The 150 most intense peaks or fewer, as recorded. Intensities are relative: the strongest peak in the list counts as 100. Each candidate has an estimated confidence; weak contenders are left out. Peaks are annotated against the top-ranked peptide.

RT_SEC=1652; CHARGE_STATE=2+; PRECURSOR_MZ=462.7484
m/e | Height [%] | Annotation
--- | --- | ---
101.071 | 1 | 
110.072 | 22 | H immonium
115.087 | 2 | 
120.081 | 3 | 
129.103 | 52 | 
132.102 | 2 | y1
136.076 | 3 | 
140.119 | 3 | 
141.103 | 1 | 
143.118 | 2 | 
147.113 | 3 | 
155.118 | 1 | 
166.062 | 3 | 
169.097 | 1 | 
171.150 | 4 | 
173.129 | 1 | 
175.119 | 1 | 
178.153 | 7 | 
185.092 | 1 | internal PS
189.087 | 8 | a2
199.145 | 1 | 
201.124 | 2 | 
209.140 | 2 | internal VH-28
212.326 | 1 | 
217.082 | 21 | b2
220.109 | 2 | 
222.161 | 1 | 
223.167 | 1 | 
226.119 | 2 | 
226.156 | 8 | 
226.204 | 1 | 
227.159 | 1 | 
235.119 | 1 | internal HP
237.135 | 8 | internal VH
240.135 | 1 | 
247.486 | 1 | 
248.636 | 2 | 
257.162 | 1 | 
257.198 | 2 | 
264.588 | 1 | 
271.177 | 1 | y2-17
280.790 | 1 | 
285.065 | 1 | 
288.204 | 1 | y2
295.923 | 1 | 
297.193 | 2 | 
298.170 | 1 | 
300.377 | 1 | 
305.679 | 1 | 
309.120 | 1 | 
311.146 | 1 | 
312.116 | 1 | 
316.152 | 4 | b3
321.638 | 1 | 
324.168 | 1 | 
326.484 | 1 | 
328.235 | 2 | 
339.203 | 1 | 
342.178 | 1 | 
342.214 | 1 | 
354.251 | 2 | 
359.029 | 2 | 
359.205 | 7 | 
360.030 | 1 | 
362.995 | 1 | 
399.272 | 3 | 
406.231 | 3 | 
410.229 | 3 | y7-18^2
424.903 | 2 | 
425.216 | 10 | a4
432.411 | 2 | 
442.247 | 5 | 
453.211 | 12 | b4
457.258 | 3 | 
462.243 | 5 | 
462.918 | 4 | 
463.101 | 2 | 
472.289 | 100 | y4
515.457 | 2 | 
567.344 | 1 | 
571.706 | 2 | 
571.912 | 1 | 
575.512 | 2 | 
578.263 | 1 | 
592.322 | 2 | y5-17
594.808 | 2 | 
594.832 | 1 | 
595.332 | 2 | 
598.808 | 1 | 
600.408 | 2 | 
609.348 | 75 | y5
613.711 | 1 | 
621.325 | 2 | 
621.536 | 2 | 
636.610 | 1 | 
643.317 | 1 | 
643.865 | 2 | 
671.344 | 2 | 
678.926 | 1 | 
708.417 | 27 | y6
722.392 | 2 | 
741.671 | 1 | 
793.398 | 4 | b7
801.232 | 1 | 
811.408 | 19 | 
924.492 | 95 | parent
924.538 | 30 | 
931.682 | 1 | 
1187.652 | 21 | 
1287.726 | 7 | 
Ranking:
1. SEVHPSRL	strong, 95%
Error: -0.3 ppm
Explained intensity: 58%
Cleavages seen: 5 of 7
Organism: Homo sapiens
Order not shown by the fragments: S1-E2, P5-S6

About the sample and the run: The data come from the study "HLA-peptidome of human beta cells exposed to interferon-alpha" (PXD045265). Species sampled: Homo sapiens. Sample details: strain: ECN90 beta-cell line; material: pancreatic beta cells; treatment: interferon-alpha; fraction: even HPLC fractions pool. Protease digestion: not performed. Spectra were acquired on Q Exactive HF.